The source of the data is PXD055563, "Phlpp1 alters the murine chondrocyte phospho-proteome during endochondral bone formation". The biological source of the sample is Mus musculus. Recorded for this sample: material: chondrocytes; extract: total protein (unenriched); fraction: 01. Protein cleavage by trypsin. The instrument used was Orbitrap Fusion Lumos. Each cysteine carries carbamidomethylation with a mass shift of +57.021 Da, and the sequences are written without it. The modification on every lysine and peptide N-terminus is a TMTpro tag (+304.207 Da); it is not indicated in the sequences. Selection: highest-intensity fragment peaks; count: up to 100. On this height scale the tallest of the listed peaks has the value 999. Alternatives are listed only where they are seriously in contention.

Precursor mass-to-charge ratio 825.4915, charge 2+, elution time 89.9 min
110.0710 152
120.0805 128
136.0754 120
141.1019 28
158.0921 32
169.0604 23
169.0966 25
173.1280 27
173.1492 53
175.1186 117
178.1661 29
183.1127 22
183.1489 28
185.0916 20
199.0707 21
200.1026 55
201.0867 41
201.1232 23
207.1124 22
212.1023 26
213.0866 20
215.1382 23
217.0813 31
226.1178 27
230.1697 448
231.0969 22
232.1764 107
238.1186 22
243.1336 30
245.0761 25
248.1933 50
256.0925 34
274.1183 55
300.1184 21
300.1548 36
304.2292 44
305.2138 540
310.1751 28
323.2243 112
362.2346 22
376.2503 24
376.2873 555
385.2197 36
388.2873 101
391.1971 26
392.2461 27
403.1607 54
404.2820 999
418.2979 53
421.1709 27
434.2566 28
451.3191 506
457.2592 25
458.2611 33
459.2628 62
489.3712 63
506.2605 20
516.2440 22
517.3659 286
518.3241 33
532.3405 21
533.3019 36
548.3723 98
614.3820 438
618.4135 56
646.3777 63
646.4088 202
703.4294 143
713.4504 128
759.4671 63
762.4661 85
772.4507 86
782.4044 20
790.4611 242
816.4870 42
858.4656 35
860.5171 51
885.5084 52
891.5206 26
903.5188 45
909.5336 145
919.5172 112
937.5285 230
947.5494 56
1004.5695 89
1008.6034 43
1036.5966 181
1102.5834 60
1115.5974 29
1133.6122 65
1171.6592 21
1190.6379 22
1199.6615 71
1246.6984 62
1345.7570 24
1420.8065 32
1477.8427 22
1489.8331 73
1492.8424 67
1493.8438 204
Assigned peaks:
451.3191: y1
614.3820: y2
713.4504: y3
860.5171: y4
947.5494: y5
1004.5695: y6
1133.6122: y7
1246.6984: y8
404.2820: b1
517.3659: b2
646.4088: b3
703.4294: b4
790.4611: b5
937.5285: b6
1036.5966: b7
1199.6615: b8
1115.5974: y7-H2O
772.4507: b5-H2O
919.5172: b6-H2O
376.2873: a1
489.3712: a2
618.4135: a3
762.4661: a5
909.5336: a6
1008.6034: a7
1171.6592: a8
816.4870: p-H2O(2+)
215.1382: int. IE-CO
243.1336: int. IE
300.1548: int. IEG
391.1971: int. GSFV
421.1709: int. EGSF
120.0805: immonium F
136.0754: immonium Y
305.2138: cleaved tag
Likeliest peptide: VIEGSFVYK (confident, 99%)
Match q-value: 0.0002
Source protein: Rab GDP dissociation inhibitor beta (Gdi2, Q61598)
Residues: 104-112